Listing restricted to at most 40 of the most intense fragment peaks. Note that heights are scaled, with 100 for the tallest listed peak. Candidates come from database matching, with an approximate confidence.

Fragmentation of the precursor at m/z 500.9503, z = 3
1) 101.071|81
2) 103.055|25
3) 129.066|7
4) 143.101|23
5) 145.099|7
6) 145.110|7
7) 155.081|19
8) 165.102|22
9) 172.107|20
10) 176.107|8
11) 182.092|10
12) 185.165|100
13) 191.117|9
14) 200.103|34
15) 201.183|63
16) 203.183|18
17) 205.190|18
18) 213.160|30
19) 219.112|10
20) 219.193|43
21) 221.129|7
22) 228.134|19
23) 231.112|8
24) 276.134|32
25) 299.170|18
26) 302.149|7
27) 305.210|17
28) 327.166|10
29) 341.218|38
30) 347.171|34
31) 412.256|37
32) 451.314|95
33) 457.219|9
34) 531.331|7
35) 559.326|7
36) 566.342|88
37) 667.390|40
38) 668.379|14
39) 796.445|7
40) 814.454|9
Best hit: LVQAFQFTDK(+304.21)
Est. probability: 0.99
Modified residues: an iTRAQ 8-plex tag on K10
Elemental formula: C63[13C]7H109N16[15N]O19
Monoisotopic mass: 1499.8291 Da
Precursor mass error: -0.0 ppm
Matched intensity: 69%
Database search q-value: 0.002
Order not shown by the fragments: L1-V2
Assignments: 185.165 -> a2; 451.314 -> y1; 566.342 -> y2; 101.071 -> Q immonium; 667.390 -> y3; 341.218 -> b3; 412.256 -> b4; 200.103 -> QA internal; 347.171 -> QAF internal; 276.134 -> FQ internal; 213.160 -> b2; 172.107 -> QA-CO internal; 228.134 -> VQ internal; 299.170 -> VQA internal; 305.210 -> intact tag; 219.112 -> AF internal; 191.117 -> AF-CO internal; 814.454 -> y4; 531.331 -> a5; 559.326 -> b5; 796.445 -> y4-H2O

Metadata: The digestion used trypsin. Acquisition instrument: Q Exactive.